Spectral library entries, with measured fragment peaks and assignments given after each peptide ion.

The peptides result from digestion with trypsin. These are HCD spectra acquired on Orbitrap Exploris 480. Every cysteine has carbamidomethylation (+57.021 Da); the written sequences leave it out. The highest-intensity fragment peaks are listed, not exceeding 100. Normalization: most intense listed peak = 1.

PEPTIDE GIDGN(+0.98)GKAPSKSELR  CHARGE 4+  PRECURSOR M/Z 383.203
[120.082, 0.09];[123.535, 0.02];[127.051, 0.06];[129.103, 0.57];
[130.066, 0.06];[130.087, 0.03];[132.375, 0.03];[136.077, 0.04];
[141.103, 0.16] [internal-AP-28];[143.119, 0.97] [a2];[145.062, 0.20] [internal-DG-28];[147.113, 0.05];
[159.077, 0.03];[159.093, 0.03];[169.099, 0.08] [internal-AP];[171.114, 0.09] [b2];
[173.057, 0.16] [internal-DG];[175.120, 0.23] [y1];[186.125, 0.03] [internal-GK];[232.142, 0.03];
[239.153, 0.03];[241.647, 0.02];[266.143, 0.04];[282.674, 0.04];
[283.142, 0.07];[283.254, 0.03];[288.085, 0.03] [internal-DGN(+0.98)];[288.205, 0.18] [y2];
[291.188, 0.05];[298.670, 0.10];[301.153, 0.04] [internal-N(+0.98)GK];[313.189, 0.03] [internal-PSK];
[320.618, 0.06];[326.193, 0.04];[334.703, 0.07];[345.227, 0.04];
[347.195, 1.00];[350.635, 0.05];[354.179, 0.03];[358.211, 0.03] [y10^3+];
[372.192, 0.12] [internal-N(+0.98)GKA];[374.225, 0.07];[374.717, 0.10];[390.550, 0.03];
[396.554, 0.16] [y11^3+];[408.734, 0.14] [y7^2+];[409.651, 0.03];[415.561, 0.05] [y12^3+];
[417.248, 0.06] [y3];[427.280, 0.03];[429.213, 0.04];[441.898, 0.03];
[442.226, 0.03];[444.255, 0.08] [y8^2+];[447.899, 0.08];[453.904, 0.06] [y13^3+];
[455.191, 0.03];[465.280, 0.03];[482.286, 0.03];[502.228, 0.04];
[504.281, 0.35] [y4];[506.816, 0.03];[514.268, 0.03];[526.228, 0.04];
[536.813, 0.17] [y10^2+];[539.311, 0.06];[556.274, 0.03];[564.343, 0.03];
[585.324, 0.03] [y11-18^2+];[594.325, 0.16] [y11^2+];[596.330, 0.44];[609.351, 0.03];
[622.837, 0.12] [y12^2+];[623.779, 0.03];[632.379, 0.07] [y5];[638.354, 0.03];
[651.375, 0.07];[693.386, 0.07];[719.411, 0.13] [y6];[721.029, 0.03];
[816.464, 0.29] [y7];[887.505, 0.07] [y8];[1150.538, 0.03]
Assignment confidence: very strong

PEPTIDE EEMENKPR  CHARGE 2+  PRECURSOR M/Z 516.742
[129.067, 0.06];[129.103, 0.49];[130.051, 0.02];[130.066, 0.03];
[139.088, 0.05];[144.082, 0.02];[145.098, 0.03];[151.088, 0.02];
[157.109, 0.02] [y1-18];[158.094, 0.03] [y1-17];[159.093, 0.15];[167.083, 0.09];
[168.066, 0.02];[168.114, 0.02];[170.061, 0.07];[173.093, 0.05];
[175.120, 0.22] [y1];[185.093, 0.02];[185.166, 0.03];[195.078, 0.15];
[209.093, 0.02];[212.141, 0.02];[213.088, 0.17];[215.116, 0.02];
[226.120, 0.07];[231.099, 0.51] [a2];[232.142, 0.03];[233.097, 0.10] [internal-EM-28];
[241.083, 0.26] [b2-18];[243.082, 0.03] [internal-EM-18];[243.147, 0.07] [internal-NK];[244.094, 0.03] [internal-EN];
[255.147, 0.08] [y2-17];[257.660, 0.10] [y4^2+];[259.094, 0.39] [b2];[261.092, 0.17] [internal-EM];
[270.161, 0.04];[272.173, 0.72] [y2];[278.115, 0.02];[287.189, 0.02];
[296.126, 0.04];[298.157, 0.08];[304.663, 0.02];[313.176, 0.12] [y5-18^2+];
[315.183, 0.03];[322.182, 0.05] [y5^2+];[337.152, 0.08];[344.129, 0.02];
[345.226, 0.07];[354.115, 0.02];[369.227, 0.02];[369.691, 0.04];
[370.185, 0.02];[370.229, 0.03];[372.124, 0.17] [b3-18];[375.135, 0.04] [internal-MEN];
[379.189, 0.05] [y6-17^2+];[387.702, 0.39] [y6^2+];[390.135, 0.04] [b3];[400.269, 0.27] [y3];
[410.254, 0.02];[435.198, 0.02];[443.217, 0.15] [y7-18^2+];[452.224, 0.11] [y7^2+];
[474.270, 0.13];[480.259, 0.03];[482.312, 0.02];[483.314, 0.02];
[486.203, 0.02];[490.221, 0.04];[497.285, 0.10] [y4-17];[498.735, 0.09];
[499.228, 0.13];[501.168, 0.03] [b4-18];[507.740, 0.58] [prec-18^2+];[514.313, 0.68] [y4];
[589.298, 0.14];[608.319, 0.06];[625.347, 0.12] [y5-18];[626.330, 0.15] [y5-17];
[643.357, 0.81] [y5];[654.325, 0.03];[689.387, 0.02];[699.346, 0.06];
[700.332, 0.12];[717.357, 0.42];[726.281, 0.02];[756.388, 0.02] [y6-18];
[757.371, 0.12] [y6-17];[760.378, 0.04];[774.398, 1.00] [y6];[802.469, 0.02];
[821.290, 0.02];[859.450, 0.02];[868.403, 0.02];[869.396, 0.02];
[885.429, 0.04] [y7-18];[886.417, 0.05] [y7-17];[903.438, 0.64] [y7];[913.423, 0.05]
Assignment confidence: very strong

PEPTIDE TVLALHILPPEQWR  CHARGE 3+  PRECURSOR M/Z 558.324
[120.082, 0.02];[123.010, 0.01];[128.108, 0.06];[129.103, 0.07];
[130.088, 0.02];[147.114, 0.02];[155.119, 0.02];[157.135, 0.01] [internal-LA-28];
[159.093, 0.01] [immonium W];[173.130, 1.00] [a2];[175.120, 0.04] [y1];[178.136, 0.02];
[185.130, 0.02] [internal-LA];[187.145, 0.10];[200.105, 0.02];[201.125, 0.23] [b2];
[209.106, 0.02];[215.141, 0.03];[223.157, 0.11] [internal-LH-28];[251.152, 0.10] [internal-LH];
[260.199, 0.02];[265.528, 0.01];[279.148, 0.02];[284.202, 0.01];
[300.099, 0.01];[314.210, 0.02] [b3];[318.201, 0.02] [b6^2+];[322.189, 0.08] [internal-ALH];
[324.132, 0.01];[326.429, 0.01];[346.227, 0.04];[358.182, 0.05] [y5^2+];
[364.237, 0.07] [internal-LHI];[374.743, 0.01] [b7^2+];[376.195, 0.03];[385.249, 0.02] [b4];
[406.709, 0.16] [y6^2+];[407.279, 0.11];[407.845, 0.01];[417.289, 0.02];
[435.274, 0.23] [internal-LALH];[477.324, 0.03] [internal-LHIL];[483.840, 0.01];[489.258, 0.04] [y3];
[496.738, 0.01];[520.364, 0.07];[544.174, 0.01];[548.360, 0.20];
[588.326, 0.03] [y9^2+];[588.831, 0.04] [y9^2+ isotope];[590.330, 0.04];[607.398, 0.02] [a6];
[610.303, 0.02];[618.304, 0.03] [y4];[624.353, 0.03];[633.002, 0.01];
[633.453, 0.02];[635.391, 0.07] [b6];[661.442, 0.07];[678.897, 0.01];
[680.895, 0.03];[681.322, 0.02];[698.333, 0.02] [y5-17];[715.358, 0.21] [y5];
[730.471, 0.02] [b7-18];[736.925, 0.03] [y12^2+];[748.479, 0.04] [b7];[752.376, 0.01];
[766.921, 0.04];[770.955, 0.03];[774.360, 0.02];[795.389, 0.06] [y6-17];
[812.411, 0.68] [y6];[861.558, 0.02] [b8];[908.472, 0.02] [y7-17];[925.496, 0.29] [y7];
[925.612, 0.02];[1038.580, 0.18] [y8];[1175.641, 0.03] [y9];[1177.660, 0.02]
Assignment confidence: very strong

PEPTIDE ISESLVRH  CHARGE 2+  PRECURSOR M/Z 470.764
[125.108, 0.02];[126.056, 0.02];[128.108, 0.02];[129.103, 0.04];
[130.087, 0.02];[136.077, 0.02];[147.114, 0.02];[155.119, 0.02];
[156.078, 0.18] [y1];[168.257, 0.01];[171.078, 0.02];[173.130, 0.24] [a2];
[175.120, 0.04];[183.114, 0.09] [b2-18];[189.088, 0.08] [internal-SE-28];[199.073, 0.04] [internal-SE-18];
[201.125, 0.20] [b2];[217.083, 0.09] [internal-SE];[228.562, 0.01];[239.153, 0.01];
[254.493, 0.01];[262.670, 0.02] [y4^2+];[274.190, 0.02];[284.559, 0.01];
[286.106, 0.02] [internal-SES-18];[295.153, 0.03] [y2-17];[304.115, 0.03] [internal-SES];[306.187, 0.06] [y5^2+];
[312.158, 0.06] [b3-18];[312.180, 0.09] [y2];[330.170, 0.02] [b3];[361.703, 0.12] [y6-18^2+];
[365.660, 0.01];[370.708, 0.02] [y6^2+];[387.274, 0.02];[399.191, 0.03] [b4-18];
[405.235, 0.02];[411.248, 0.15] [y3];[414.225, 0.12] [y7^2+];[417.201, 0.02] [b4];
[441.218, 0.02];[447.182, 0.02];[455.194, 0.02];[455.695, 0.03];
[456.297, 0.03] [internal-SLVR];[474.307, 0.09];[524.335, 0.10] [y4];[585.339, 0.04];
[603.351, 0.12];[611.366, 0.44] [y5];[672.371, 0.07];[690.384, 0.24];
[722.401, 0.04] [y6-18];[723.390, 0.03] [y6-17];[726.500, 0.02];[740.410, 0.45] [y6];
[740.492, 0.03];[782.871, 0.01];[785.457, 0.05] [b7];[791.415, 0.02];
[809.432, 0.11] [y7-18];[827.442, 1.00] [y7];[837.429, 0.03]
Assignment confidence: very strong